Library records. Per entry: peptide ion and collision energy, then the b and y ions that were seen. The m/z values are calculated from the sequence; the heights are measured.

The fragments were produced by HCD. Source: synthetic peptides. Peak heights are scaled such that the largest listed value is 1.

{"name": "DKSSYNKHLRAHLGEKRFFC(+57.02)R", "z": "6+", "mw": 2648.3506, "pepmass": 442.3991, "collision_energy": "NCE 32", "Mz": [550.277, 457.245, 609.662, 563.975, 404.882, 606.819, 521.766, 418.193, 652.360, 690.374, 244.129, 479.916, 331.161, 175.119, 526.281, 474.247, 629.286, 393.197, 367.187, 710.867, 434.230, 335.150, 675.348, 450.568, 744.729, 305.166, 410.551], "height": [1.000, 0.766, 0.677, 0.394, 0.218, 0.201, 0.192, 0.134, 0.122, 0.121, 0.104, 0.103, 0.102, 0.097, 0.084, 0.084, 0.072, 0.071, 0.060, 0.043, 0.042, 0.040, 0.029, 0.021, 0.017, 0.014, 0.007], "assignment": ["y8^2", "y6^2", "y14^3", "y13^3", "y9^3", "y9^2", "y7^2", "b4", "y15^3", "y16^3", "b2", "b12^3", "b3", "y1", "y12^3", "y11^3", "y4", "y5^2", "y8^3", "y11^2", "b11^3", "y2", "y10^2", "y10^3", "y17^3", "y6^3", "b10^3"]}

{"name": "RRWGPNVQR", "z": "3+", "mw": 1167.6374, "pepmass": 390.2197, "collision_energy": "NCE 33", "Mz": [175.119, 384.207, 516.289, 402.246, 303.178, 506.775, 670.363, 613.342, 497.770, 433.741, 157.108, 856.442, 307.174, 278.659, 313.210, 327.185], "height": [1.000, 0.651, 0.468, 0.362, 0.349, 0.328, 0.243, 0.240, 0.161, 0.158, 0.154, 0.117, 0.095, 0.088, 0.064, 0.039], "assignment": ["y1", "b6^2", "y4", "y3", "y2", "y8^2", "y6", "y5", "b8^2", "b7^2", "b2^2", "y7", "y5^2", "b4^2", "b2", "b5^2"]}

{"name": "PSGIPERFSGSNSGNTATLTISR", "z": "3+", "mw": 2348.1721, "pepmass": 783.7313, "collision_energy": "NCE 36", "Mz": [997.998, 242.114, 1126.567, 690.414, 1083.051, 761.452, 862.499, 185.092, 355.198, 589.367, 476.283, 175.119, 1054.540], "height": [1.000, 0.677, 0.412, 0.367, 0.263, 0.232, 0.228, 0.193, 0.165, 0.154, 0.147, 0.129, 0.104], "assignment": ["y19^2", "b3", "y22^2", "y6", "y21^2", "y7", "y8", "b2", "b4", "y5", "y4", "y1", "y20^2"]}